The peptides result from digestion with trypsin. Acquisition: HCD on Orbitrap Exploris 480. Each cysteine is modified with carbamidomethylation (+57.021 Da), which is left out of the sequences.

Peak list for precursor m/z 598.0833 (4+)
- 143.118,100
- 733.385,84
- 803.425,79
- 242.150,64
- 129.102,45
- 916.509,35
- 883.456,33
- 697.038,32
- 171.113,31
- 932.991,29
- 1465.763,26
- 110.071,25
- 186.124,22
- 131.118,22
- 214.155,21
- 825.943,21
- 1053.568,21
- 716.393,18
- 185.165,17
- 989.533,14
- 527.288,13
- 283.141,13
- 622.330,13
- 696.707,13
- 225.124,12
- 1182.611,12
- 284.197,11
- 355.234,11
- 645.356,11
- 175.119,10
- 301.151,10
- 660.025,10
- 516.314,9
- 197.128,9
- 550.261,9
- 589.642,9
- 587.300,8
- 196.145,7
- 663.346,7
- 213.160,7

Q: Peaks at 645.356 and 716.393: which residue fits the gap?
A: Taking the difference yields 71.037, in agreement with alanine (A), residue mass 71.037.

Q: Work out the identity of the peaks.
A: y1 175.119 | y4 516.314 | y5 645.356 | y6 716.393 | y7 803.425 | y8 916.509 | y9 1053.568 | y9^2 527.288 | y10 1182.611 | y13 1465.763 | y13^2 733.385 | y15^2 825.943 | y16^2 883.456 | y17^2 932.991 | y17^3 622.330 | y18^2 989.533 | y18^3 660.025 | b2 171.113 | b3 284.197 | a2 143.118 | int IV-CO 185.165 | int GK 186.124 | int IV 213.160 | int LQ-CO 214.155 | int LQ 242.150 | int DGK 301.151 | int LLQ 355.234 | int PSVEH 550.261 | int PSVEHL 663.346 | imm. H 110.071

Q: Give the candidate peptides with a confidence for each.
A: GLLQIVDGKPSVEHLSAEEVLR 99%

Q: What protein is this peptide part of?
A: 4Fe-4S ferredoxin-type domain-containing protein (GQ588_06375, A0A857DHB8), residues 36 to 57.

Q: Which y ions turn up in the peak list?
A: y1, y4, y5, y6, y7, y8, y9, y10, y13, y15, y16, y17 and y18.

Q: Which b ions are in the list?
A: b2 and b3.